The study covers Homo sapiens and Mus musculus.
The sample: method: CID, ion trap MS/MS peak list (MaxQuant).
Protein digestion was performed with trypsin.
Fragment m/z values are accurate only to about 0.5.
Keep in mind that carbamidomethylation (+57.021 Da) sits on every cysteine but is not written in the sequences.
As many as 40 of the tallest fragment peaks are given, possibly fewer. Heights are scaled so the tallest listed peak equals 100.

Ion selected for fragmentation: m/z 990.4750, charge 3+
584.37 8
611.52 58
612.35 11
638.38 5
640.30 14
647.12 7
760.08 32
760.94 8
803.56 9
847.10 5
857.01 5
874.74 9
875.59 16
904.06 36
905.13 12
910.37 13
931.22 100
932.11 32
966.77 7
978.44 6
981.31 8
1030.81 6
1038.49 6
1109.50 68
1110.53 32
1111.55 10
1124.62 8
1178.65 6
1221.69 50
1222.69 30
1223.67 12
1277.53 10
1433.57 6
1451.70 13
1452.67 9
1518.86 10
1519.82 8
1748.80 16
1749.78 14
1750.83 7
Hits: unidentified
Neutral mass: 2968.403 Da